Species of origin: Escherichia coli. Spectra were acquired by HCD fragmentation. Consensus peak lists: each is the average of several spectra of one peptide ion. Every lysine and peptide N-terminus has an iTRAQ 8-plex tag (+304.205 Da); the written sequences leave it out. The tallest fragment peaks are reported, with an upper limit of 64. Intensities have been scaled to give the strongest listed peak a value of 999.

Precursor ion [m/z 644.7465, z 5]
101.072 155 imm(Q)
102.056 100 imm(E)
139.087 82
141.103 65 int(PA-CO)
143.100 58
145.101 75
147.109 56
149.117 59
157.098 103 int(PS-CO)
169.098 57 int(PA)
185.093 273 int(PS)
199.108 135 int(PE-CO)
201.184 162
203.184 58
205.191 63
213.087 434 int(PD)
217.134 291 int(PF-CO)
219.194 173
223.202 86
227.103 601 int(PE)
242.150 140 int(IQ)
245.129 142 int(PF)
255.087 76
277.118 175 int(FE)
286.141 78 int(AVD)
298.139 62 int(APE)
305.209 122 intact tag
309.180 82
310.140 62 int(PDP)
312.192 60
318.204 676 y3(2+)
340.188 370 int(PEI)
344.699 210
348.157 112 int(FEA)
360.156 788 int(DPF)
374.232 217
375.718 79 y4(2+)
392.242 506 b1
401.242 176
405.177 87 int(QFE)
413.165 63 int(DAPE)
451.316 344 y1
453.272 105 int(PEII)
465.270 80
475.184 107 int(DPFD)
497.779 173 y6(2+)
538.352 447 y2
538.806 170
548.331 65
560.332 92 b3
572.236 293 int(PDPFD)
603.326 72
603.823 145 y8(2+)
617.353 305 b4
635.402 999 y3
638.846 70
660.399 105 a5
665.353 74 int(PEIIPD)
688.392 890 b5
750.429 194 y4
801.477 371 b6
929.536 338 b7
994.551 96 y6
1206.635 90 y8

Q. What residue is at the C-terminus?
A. Lysine (K)

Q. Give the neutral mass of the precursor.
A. A neutral mass of 3218.696 Da follows from (m/z − 1.00728) × 5.

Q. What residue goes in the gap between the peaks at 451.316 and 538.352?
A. Peak-to-peak difference 87.036; matches serine (S), residue mass 87.032.

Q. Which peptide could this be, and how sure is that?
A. SPAGAIQFEAVDAPEIIPDPFDPSK
Certainty: near certain

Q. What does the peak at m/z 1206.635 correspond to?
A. mz=1206.635; ion=y8; description=the last 8 residues (PDPFDPSK), charge 1+

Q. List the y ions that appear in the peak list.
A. y1, y2, y3, y4, y6 and y8.